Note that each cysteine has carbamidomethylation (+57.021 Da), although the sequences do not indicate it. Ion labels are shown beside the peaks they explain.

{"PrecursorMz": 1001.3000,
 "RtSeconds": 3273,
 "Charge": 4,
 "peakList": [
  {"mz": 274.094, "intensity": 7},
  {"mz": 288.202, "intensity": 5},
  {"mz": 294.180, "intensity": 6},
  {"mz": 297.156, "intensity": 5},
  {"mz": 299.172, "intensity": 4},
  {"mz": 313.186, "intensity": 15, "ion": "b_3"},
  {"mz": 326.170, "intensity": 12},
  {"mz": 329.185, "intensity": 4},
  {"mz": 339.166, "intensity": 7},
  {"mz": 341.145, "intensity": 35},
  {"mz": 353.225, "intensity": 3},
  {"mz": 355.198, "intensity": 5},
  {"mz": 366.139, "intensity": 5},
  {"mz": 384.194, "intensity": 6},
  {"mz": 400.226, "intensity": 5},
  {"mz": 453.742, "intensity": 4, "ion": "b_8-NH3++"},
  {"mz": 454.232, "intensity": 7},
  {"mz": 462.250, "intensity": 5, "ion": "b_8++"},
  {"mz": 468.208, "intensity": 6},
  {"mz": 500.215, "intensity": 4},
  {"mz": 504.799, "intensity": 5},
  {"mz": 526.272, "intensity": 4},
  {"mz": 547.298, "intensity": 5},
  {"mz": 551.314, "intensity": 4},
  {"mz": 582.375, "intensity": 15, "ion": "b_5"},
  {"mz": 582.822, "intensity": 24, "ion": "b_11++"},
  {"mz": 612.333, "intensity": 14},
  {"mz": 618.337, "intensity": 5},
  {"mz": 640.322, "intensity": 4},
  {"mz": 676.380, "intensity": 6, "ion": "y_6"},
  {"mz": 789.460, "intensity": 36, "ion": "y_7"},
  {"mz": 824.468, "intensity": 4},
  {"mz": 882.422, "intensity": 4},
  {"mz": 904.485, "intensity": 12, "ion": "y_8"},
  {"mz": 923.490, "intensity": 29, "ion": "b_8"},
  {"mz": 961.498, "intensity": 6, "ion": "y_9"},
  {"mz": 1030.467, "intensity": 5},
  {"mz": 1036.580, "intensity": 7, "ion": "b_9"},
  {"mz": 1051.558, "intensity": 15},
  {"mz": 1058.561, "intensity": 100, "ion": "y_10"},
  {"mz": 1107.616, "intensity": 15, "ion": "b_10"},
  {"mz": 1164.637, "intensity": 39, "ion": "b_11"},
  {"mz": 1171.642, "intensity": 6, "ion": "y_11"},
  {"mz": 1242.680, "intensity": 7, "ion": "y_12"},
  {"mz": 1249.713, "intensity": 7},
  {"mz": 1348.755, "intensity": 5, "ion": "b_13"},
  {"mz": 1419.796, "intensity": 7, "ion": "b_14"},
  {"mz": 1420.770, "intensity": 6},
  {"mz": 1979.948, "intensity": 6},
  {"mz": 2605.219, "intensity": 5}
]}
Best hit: IAQLRPEDLAGLAALQELDVSNLSLQALPGDLSGLFPR at M+1
P(correct): 85%
Lower-ranked matches: another sequence or form 15%
Modified residues: none | Molecular formula: C178H294N48O56 | Theoretical neutral mass: 4000.1633 Da | Explained intensity: 61% | Backbone bonds with an ion: 15 of 37 | Organism: Homo sapiens | Measured neutral mass: 4001.171 Da (M+1 peak) | Order not fixed by the main ion series: I1-Q3, L4-R5, P6-D8, L12-A13, L15-Q26, S33-R38

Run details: The sample under study is from Homo sapiens. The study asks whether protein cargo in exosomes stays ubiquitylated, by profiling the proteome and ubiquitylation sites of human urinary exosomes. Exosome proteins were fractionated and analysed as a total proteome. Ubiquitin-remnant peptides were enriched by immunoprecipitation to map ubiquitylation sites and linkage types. Sample details: material: urinary exosomes. The enzyme used for digestion was trypsin. The experiment used HCD for fragmentation.